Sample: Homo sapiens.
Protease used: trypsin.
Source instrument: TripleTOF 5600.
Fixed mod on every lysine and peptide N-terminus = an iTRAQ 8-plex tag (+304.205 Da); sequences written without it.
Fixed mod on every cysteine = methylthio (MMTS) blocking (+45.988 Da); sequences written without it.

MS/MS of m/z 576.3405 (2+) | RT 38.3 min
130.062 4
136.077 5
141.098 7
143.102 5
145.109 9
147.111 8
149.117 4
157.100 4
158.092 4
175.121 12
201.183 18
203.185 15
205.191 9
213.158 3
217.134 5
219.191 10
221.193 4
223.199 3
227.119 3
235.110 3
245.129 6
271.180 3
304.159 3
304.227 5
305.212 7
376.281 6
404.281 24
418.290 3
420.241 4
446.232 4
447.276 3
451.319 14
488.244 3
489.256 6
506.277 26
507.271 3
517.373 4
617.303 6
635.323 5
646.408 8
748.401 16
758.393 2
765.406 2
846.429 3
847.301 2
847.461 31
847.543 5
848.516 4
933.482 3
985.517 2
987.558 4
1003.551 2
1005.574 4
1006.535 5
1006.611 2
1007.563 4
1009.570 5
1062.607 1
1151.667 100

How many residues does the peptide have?
Its length is 7 residues.

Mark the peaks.
158.092 (y1-NH3) | 175.121 (y1) | 245.129 (y4-NH3²⁺) | 376.281 (a1) | 404.281 (b1) | 489.256 (y4-NH3) | 506.277 (y4) | 517.373 (b2) | 617.303 (y5-H2O) | 635.323 (y5) | 646.408 (b3) | 748.401 (y6)

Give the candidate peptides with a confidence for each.
VIEPFSR
How sure: 0.85
Close rivals: something else 0.15

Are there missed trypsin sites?
No missed cleavages.

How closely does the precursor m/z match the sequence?
The theoretical value, m/z 576.3399, yields a relative error of +1.0 ppm.

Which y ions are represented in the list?
y1, y4, y5 and y6.

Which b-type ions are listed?
b1, b2 and b3.